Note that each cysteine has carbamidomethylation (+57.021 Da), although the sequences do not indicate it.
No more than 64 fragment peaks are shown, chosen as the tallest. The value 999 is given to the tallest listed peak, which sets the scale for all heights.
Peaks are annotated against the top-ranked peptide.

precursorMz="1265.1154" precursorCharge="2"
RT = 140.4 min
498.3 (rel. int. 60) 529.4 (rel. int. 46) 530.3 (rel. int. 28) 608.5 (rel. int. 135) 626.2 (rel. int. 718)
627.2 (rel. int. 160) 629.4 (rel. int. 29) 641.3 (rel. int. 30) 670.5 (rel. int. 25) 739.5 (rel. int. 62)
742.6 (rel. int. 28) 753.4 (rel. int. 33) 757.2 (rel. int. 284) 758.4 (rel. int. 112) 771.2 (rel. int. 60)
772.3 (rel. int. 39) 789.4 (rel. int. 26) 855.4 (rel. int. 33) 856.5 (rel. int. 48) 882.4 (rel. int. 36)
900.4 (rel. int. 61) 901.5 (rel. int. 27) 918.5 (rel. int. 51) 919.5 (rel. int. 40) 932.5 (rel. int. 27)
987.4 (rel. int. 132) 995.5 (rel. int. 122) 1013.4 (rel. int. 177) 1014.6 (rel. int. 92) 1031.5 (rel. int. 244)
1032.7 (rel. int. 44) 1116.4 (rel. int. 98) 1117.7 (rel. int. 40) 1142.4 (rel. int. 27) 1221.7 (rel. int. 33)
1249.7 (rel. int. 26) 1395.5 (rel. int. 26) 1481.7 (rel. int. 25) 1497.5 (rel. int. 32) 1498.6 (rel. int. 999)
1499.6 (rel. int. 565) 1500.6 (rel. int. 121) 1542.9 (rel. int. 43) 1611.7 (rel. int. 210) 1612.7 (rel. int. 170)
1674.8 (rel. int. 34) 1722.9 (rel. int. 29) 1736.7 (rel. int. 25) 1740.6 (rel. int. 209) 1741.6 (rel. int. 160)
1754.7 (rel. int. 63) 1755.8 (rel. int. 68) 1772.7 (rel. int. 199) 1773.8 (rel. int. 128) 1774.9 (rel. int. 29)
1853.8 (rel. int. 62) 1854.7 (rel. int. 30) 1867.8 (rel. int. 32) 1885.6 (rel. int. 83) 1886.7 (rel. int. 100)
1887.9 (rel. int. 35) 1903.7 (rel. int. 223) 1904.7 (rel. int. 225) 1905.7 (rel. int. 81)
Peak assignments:
626.2: y6
627.2: y6 isotope
757.2: y7
771.2: b8-H2O
789.4: b8
856.5: y8
900.4: b9-H2O
901.5: b9-H2O isotope
987.4: y9
1013.4: b10-H2O
1014.6: b10-H2O isotope
1031.5: b10
1116.4: y10
1498.6: y14
1499.6: y14 isotope
1611.7: y15
1612.7: y15 isotope
1740.6: y16
1741.6: y16 isotope
1754.7: b17-H2O
1772.7: b17
1773.8: b17 isotope
1853.8: y17
1854.7: y17 isotope
1903.7: b18
1904.7: b18 isotope
Possible sequences:
* TTDVTGTIELPEGVEMVMPGDN[-17.0265]IK | 35%
* something unlisted | 65%
Neutral mass: 2528.216 Da

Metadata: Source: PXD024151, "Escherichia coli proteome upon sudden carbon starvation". Taxon: Escherichia coli. The study compares the proteome of Escherichia coli in exponential growth in LB with cells that were suddenly shifted to carbon-free M9 salts for 4 hours. Each condition has two biological replicates, analysed label-free. Sample details: material: cells. Peptides were generated by digestion with trypsin. MS/MS on LTQ Orbitrap Elite, fragmentation by CID. Expect fragment mass errors of up to 0.5 m/z.